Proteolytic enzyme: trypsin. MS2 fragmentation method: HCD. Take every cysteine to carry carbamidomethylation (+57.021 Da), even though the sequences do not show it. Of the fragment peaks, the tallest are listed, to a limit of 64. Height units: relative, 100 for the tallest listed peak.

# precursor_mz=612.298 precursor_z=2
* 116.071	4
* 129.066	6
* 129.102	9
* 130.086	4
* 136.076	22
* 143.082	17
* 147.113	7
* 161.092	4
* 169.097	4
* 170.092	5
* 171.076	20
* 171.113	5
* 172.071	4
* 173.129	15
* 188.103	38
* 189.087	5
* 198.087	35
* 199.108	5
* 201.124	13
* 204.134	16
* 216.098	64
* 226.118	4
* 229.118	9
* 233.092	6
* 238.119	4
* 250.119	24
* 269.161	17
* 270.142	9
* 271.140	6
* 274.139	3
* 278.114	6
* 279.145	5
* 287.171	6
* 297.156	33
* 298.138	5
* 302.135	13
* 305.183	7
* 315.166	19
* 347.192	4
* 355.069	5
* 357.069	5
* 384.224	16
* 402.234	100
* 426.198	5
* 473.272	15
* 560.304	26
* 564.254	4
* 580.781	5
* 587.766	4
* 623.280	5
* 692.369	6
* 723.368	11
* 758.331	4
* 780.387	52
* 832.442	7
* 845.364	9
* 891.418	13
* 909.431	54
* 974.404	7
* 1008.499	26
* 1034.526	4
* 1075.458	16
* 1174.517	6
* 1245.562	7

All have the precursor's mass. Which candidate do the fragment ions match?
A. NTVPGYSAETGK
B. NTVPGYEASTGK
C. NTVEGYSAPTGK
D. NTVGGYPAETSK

NTVEGYSAPTGK, labeled C. b and y ion matches: 7 for A, 7 for B, 12 for C and 5 for D.

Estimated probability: 99%
Peak assignments: y1 = 147.113 | y2 = 204.134 | y3 = 305.183 | y4 = 402.234 | y5 = 473.272 | y6 = 560.304 | y7 = 723.368 | y8 = 780.387 | y9 = 909.431 | y10 = 1008.499 | b2 = 216.098 | b3 = 315.166 | y1-H2O = 129.102 | y1-NH3 = 130.086 | y4-H2O = 384.224 | y9-H2O = 891.418 | b2-H2O = 198.087 | b3-H2O = 297.156 | b3-NH3 = 298.138 | b4-H2O = 426.198 | a2 = 188.103 | a3 = 287.171 | int AP = 169.097 | int PT-CO = 171.113 | int TV-CO = 173.129 | int PT = 199.108 | int TV = 201.124 | int VE = 229.118 | int APT = 270.142 | imm. Y = 136.076